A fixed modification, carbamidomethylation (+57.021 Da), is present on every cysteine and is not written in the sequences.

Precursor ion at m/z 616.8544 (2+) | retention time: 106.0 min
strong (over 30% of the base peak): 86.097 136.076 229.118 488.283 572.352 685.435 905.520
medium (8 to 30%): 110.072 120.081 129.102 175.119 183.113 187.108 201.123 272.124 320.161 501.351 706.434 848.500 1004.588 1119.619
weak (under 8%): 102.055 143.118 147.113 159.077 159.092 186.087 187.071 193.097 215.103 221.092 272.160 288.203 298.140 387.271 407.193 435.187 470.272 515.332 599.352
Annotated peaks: 175.12 -> y1 +R, 288.20 -> y2 +L, 387.27 -> y3 +V, 515.33 -> y4 +Q, 572.35 -> y5 +G, 685.44 -> y6 +L, 848.50 -> y7 +Y, 905.52 -> y8 +G, 1004.59 -> y9 +V, 1119.62 -> y10 +D, 229.12 -> b2 +ID, 201.12 -> a2, 186.09 -> internal GQ, 187.11 -> internal DV-CO, 193.10 -> internal GY-CO, 215.10 -> internal DV, 221.09 -> internal GY, 272.12 -> internal DVG, 320.16 -> internal VGY, 435.19 -> internal DVGY, 86.10 -> L/I immonium, 136.08 -> Y immonium
Proposed peptides:
  IDVGYLGQVLR 99%
Mods: none
Mass error: +1.4 ppm
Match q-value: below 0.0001
From protein: EF-hand domain-containing protein (NEMVEDRAFT_v1g106088, A7S688)

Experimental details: The sample was sourced from Nematostella vectensis. Eggs dejellied with cysteine; lysis in 8 M urea/ammonium bicarbonate, DTT/iodoacetamide, trypsin digestion, C18 StageTip desalting; nanoUHPLC 180-min gradient on 50 cm PepMap C18, Q Exactive Plus, data-dependent top-15 HCD. enzyme=trypsin. Fragmentation used: HCD.